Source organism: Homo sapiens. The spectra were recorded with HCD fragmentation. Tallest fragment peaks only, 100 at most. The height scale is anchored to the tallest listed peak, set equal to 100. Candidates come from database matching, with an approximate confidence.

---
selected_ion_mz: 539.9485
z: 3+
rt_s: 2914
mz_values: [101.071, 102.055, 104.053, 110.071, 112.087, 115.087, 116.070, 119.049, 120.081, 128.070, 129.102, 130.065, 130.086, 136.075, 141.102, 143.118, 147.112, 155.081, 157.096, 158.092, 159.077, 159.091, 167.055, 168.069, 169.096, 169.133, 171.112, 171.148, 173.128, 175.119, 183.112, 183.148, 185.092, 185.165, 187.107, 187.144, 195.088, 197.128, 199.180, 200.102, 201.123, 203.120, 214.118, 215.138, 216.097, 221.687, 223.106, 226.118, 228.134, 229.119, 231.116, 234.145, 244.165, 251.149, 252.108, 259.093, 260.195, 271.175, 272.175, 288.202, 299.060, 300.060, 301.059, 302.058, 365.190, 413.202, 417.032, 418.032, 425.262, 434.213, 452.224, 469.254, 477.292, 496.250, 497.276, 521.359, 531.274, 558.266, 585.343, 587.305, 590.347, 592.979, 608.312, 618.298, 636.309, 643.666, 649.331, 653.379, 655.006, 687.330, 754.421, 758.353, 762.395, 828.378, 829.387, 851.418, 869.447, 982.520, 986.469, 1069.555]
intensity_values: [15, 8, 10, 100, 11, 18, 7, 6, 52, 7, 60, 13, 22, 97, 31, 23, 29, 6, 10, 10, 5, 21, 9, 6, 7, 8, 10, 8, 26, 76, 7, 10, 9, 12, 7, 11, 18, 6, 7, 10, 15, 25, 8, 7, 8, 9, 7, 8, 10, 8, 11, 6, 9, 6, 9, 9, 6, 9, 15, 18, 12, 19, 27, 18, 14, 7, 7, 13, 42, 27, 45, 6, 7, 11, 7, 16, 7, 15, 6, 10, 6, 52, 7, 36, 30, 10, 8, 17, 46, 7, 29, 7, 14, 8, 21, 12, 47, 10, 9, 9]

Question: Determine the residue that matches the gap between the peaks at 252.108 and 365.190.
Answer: The peaks are 113.082 apart, matching leucine or isoleucine (L/I) with residue mass 113.084.

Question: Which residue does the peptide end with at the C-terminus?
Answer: R, that is, arginine.

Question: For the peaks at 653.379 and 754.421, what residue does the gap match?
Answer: Gap 101.042: threonine (T), residue mass 101.048.

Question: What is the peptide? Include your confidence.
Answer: HGGLSPSIDTLDHIR (99%)

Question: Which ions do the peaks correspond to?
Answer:
* 110.071 = imm. H
* 112.087 = imm. R-NH3
* 158.092 = y1-NH3
* 175.119 = y1
* 195.088 = b2
* 228.134 = internal GGL
* 252.108 = b3
* 271.175 = y2-NH3
* 288.202 = y2
* 365.190 = b4
* 413.202 = internal PSID
* 425.262 = y3
* 434.213 = b5-H2O
* 452.224 = b5
* 531.274 = b6-H2O
* 608.312 = a7
* 618.298 = b7-H2O
* 636.309 = b7
* 653.379 = y5
* 754.421 = y6
* 869.447 = y7
* 982.520 = y8
* 1069.555 = y9